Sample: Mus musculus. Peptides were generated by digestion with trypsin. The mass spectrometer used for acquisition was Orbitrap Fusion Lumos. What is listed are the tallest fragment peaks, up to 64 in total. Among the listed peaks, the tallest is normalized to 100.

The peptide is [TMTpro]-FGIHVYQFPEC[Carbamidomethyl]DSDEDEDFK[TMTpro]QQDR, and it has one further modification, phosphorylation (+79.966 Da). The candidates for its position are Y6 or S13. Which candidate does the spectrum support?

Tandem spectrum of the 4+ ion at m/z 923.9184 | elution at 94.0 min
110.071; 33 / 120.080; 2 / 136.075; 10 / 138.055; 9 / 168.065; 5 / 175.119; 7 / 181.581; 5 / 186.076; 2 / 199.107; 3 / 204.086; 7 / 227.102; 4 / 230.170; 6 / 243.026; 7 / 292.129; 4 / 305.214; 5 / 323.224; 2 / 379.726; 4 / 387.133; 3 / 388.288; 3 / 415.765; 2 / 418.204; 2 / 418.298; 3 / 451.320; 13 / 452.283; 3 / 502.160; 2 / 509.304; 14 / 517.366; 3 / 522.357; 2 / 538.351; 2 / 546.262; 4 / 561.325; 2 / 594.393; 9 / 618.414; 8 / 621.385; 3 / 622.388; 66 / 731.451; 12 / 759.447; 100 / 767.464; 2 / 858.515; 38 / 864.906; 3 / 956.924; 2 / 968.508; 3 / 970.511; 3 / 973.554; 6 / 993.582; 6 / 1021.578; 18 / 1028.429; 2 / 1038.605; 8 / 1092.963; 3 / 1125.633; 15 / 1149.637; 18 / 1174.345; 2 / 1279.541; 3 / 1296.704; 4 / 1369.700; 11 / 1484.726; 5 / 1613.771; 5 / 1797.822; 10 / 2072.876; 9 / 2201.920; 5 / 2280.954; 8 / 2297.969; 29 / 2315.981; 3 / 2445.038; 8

The position is S13, as in [TMTpro]-FGIHVYQFPEC[Carbamidomethyl]DS[Phospho]DEDEDFK[TMTpro]QQDR. When tested against b6 at 1021.578, b7 at 1149.637 and b8 at 1296.704, the placement at S13 holds and the placement at Y6 does not.

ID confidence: high
What each peak is: b4 at 759.447 | b3 at 622.388 | b5 at 858.515 | Imm-H at 110.071 | b6 at 1021.578 | b7 at 1149.637 | y6 at 1125.633 | b2 at 509.304 | a4 at 731.451 | y8 at 1369.700 | y12-H3PO4 at 1797.822 | Imm-Y at 136.075 | a3 at 594.393 | y14-H3PO4 at 2072.876 | y1 at 175.119 | a6 at 993.582 | y15-H3PO4 at 2201.920 | y10 at 1613.771 | cleaved tag at 305.214 | y9 at 1484.726 | b8 at 1296.704 | int PE at 227.102 | y4 at 546.262 | int YQ at 292.129 | int PE-CO at 199.107 | b1 at 452.283 | int PEC[Carbamidomethyl] at 387.133 | y11^2 at 864.906 | Imm-F at 120.080 | int PEC[Carbamidomethyl]D at 502.160 | y13-H3PO4^2 at 956.924 | y3 at 418.204